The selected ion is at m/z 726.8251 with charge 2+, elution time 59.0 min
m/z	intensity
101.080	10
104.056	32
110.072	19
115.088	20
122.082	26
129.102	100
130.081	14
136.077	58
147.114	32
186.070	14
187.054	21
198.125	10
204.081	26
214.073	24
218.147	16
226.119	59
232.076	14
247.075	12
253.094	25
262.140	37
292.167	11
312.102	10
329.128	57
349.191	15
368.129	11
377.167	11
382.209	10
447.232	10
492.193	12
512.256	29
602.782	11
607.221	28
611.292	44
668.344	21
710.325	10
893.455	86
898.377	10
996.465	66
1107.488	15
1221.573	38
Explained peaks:
- y_1-18, 129.102
- y_8, 893.455
- y_9, 996.465
- PQ internal, 226.119
- Y immonium, 136.077
- b_3, 329.128
- y_11^2+, 611.292
- y_11, 1221.573
- y_1, 147.114
- y_4, 512.256
- a_2, 204.081
- y_6, 668.344
- y_2, 218.147
- y_10-17, 1107.488
- y_3, 349.191
- b_2, 232.076
- y_11-17^2+, 602.782
- y_8^2+, 447.232
- PQGV internal, 382.209
- PQ-28 internal, 198.125
- b_3-17, 312.102
Top candidate: QCPQCPQGVYMAK (99%)
Elemental formula: C61H97N17O18S3 | Theoretical neutral mass: 1451.6360 Da | Precursor error: -0.2 ppm | Explained intensity: 68% | Bond coverage: 9 of 12 | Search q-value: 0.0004 | Measured neutral mass: 1451.636 Da | Residues whose order the peaks leave open: Q1-C2, P6-Q7, G8-V9

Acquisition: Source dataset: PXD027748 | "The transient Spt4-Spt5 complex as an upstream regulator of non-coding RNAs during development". This sample is of Paramecium tetraurelia origin. Recorded for this sample: material: whole-cell extract; time: beginning of sexual cycle (meiosis); medium: WGP medium, then starved; extract: anti-FLAG immunoprecipitate. Protease used: trypsin. What were the spectra measured on? Q Exactive.